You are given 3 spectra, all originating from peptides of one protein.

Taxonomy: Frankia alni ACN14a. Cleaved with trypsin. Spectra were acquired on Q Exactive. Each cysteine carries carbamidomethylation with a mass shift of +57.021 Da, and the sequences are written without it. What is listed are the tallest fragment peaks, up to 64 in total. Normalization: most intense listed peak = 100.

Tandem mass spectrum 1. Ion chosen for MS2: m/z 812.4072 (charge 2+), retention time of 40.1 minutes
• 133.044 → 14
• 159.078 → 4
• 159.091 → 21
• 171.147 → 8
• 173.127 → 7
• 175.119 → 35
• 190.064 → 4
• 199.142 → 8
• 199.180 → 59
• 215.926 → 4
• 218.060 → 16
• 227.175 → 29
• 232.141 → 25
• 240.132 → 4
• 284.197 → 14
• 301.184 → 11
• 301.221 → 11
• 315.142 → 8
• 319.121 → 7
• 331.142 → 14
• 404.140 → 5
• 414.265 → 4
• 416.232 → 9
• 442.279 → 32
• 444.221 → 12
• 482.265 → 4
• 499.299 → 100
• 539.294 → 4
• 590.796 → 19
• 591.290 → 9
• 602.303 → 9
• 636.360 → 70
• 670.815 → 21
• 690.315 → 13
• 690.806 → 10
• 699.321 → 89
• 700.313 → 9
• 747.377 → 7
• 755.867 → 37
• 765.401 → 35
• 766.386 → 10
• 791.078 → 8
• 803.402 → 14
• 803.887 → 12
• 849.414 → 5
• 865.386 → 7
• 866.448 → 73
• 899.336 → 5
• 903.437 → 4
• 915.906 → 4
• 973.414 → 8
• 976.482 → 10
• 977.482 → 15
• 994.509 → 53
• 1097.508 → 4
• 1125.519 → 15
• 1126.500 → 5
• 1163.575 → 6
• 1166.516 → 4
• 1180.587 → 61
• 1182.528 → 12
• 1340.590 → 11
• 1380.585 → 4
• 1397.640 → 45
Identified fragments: C(cam) immonium = 133.044, W immonium = 159.091, y1 = 175.119, int. GC-CO = 190.064, a2 = 199.180, int. GC = 218.060, b2 = 227.175, y2 = 232.141, b3 = 284.197, int. LGC = 331.142, int. GCW = 404.140, a4 = 416.232, y4 = 442.279, b4 = 444.221, y5-NH3 = 482.265, y5 = 499.299, y10^2 = 590.796, y6 = 636.360, y11^2 = 670.815, y12-H2O^2 = 690.315, y12-NH3^2 = 690.806, y12^2 = 699.321, y13^2 = 755.867, y7 = 765.401, p-H2O^2 = 803.402, p-NH3^2 = 803.887, y8-NH3 = 849.414, y8 = 866.448, y9-H2O = 976.482, y9-NH3 = 977.482, y9 = 994.509, b9 = 1125.519, y10-NH3 = 1163.575, y10 = 1180.587, b10 = 1182.528, y12 = 1397.640
Leading candidate: LLGCWQTEHGPLGR (0.99)

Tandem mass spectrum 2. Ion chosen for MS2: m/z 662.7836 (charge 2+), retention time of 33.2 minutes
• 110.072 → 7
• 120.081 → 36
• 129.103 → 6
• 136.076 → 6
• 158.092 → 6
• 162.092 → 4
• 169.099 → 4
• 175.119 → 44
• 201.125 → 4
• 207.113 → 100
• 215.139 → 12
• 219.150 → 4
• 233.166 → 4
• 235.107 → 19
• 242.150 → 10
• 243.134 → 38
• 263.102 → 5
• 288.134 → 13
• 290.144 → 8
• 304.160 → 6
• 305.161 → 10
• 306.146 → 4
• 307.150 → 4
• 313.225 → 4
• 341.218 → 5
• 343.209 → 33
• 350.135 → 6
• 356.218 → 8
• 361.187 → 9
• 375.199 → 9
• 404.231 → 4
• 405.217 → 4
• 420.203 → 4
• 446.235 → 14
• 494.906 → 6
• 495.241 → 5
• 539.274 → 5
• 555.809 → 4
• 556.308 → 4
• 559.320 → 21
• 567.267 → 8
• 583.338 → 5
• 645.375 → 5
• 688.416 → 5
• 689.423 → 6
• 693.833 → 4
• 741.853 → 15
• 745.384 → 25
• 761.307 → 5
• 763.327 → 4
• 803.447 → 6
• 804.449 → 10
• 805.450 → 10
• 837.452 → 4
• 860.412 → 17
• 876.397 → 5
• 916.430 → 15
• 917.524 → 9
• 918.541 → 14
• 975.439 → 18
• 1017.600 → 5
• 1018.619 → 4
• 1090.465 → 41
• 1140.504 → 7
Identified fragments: F immonium = 120.081, y1-NH3 = 158.092, y1 = 175.119, a2 = 207.113, int. EL-CO = 215.139, b2 = 235.107, int. EL = 243.134, int. FD = 263.102, y2 = 304.160, b3 = 350.135, y3 = 375.199, y4 = 446.235, y5 = 559.320, y7 = 745.384, y8 = 860.412, y9 = 975.439, y10 = 1090.465
Leading candidate: SFDDDGELAAER (0.99)

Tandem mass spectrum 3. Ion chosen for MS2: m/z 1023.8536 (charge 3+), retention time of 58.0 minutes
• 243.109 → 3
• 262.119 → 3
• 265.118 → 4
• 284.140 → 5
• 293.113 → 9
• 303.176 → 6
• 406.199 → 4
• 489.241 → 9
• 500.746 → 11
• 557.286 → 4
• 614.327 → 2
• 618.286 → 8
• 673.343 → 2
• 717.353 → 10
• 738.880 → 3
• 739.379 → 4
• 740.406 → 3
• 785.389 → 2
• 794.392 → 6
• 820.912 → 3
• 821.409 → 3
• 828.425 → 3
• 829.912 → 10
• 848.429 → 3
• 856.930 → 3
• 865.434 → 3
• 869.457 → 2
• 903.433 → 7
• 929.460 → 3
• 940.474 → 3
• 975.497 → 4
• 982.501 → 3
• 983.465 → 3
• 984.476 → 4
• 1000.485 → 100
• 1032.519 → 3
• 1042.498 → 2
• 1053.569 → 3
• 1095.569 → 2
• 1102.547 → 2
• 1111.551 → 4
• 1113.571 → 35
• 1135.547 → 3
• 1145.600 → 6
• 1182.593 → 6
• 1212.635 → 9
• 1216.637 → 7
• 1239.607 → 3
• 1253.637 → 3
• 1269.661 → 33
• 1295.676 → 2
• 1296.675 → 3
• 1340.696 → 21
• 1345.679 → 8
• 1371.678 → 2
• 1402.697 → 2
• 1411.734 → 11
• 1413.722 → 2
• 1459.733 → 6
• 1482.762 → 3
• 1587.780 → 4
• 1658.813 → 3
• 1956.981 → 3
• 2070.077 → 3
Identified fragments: int. GGQ = 243.109, a2 = 265.118, int. PW = 284.140, b2 = 293.113, y3 = 303.176, b3 = 406.199, y5 = 489.241, y9^2 = 500.746, y10^2 = 557.286, y6 = 618.286, b12^2 = 673.343, y7 = 717.353, b15-H2O^2 = 785.389, b15^2 = 794.392, b16-H2O^2 = 820.912, b16-H2O^2 13C = 821.409, b7 = 828.425, b16^2 = 829.912, b17^2 = 865.434, y8 = 903.433, b19^2 = 929.460, b8 = 975.497, y9-NH3 = 983.465, y9-NH3 13C = 984.476, y9 = 1000.485, b9 = 1032.519, y10-H2O = 1095.569, y10 = 1113.571, b10 = 1145.600, y11 = 1212.635, b11 = 1216.637, y12 = 1269.661, y13 = 1340.696, b12 = 1345.679, b13 = 1402.697, y14 = 1411.734, b14 = 1459.733, y15 = 1482.762, b15 = 1587.780, b16 = 1658.813, b20 = 1956.981, b21 = 2070.077
Leading candidate: YELATLHFGLAEGGQAAAGVLPWVEGEGAR (0.99)

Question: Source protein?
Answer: NIPSNAP domain-containing protein (FRAAL0400, Q0RTM3).

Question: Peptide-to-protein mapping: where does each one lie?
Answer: YELATLHFGLAEGGQAAAGVLPWVEGEGAR (22-51), LLGCWQTEHGPLGR (54-67), SFDDDGELAAER (73-84).

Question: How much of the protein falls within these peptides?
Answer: 56 of 224 residues; coverage 25%.